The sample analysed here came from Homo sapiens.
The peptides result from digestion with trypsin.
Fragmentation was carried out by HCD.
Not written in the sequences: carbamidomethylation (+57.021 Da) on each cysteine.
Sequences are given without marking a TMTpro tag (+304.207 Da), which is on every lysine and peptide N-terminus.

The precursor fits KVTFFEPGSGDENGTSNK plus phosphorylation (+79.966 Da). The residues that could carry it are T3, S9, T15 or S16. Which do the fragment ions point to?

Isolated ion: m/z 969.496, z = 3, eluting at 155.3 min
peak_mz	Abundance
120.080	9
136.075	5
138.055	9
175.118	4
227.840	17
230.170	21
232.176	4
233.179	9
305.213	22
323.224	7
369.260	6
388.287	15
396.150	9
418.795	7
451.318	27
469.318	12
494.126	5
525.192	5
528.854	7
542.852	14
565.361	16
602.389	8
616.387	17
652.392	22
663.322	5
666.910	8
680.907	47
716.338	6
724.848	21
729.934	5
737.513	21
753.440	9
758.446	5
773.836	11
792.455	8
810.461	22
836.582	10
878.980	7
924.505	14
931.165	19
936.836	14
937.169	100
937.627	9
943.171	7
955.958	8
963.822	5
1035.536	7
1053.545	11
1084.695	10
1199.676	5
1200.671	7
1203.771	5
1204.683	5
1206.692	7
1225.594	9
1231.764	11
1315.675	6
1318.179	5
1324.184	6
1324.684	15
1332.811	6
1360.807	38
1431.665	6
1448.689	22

The site is S9, that is, KVTFFEPGS[Phospho]GDENGTSNK. b5^2 at 616.387, b6^2 at 680.907 and b6 at 1360.807 will fit S9 but will not fit T3. S9, not T15, is consistent with y5 at 810.461, y6 at 924.505 and y7 at 1053.545. y3 at 652.392, y5 at 810.461 and y6 at 924.505 will fit S9 but will not fit S16.

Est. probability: 99%
Matched peaks: 680.907 is b6^2, 1360.807 is b6, 451.318 is y1, 305.213 is intact tag, 1448.689 is y12-H3PO4, 810.461 is y5, 652.392 is y3, 737.513 is b1, 724.848 is y12-H3PO4^2, 616.387 is b5^2, 565.361 is y2, 936.836 is parent-H3PO4^3, 924.505 is y6, 542.852 is b4^2, 469.318 is b3^2, 773.836 is y12^2, 1053.545 is y7, 1231.764 is b5, 1084.695 is b4, 836.582 is b2, 120.080 is immonium F, 753.440 is y4, 937.627 is b3, 1225.594 is y9, 792.455 is y5-H2O, 1035.536 is y7-H2O, 418.795 is b2^2, 1332.811 is a6, 369.260 is b1^2, 963.822 is parent-NH3^3, 1203.771 is a5, 494.126 is internal PGS[Phospho]GD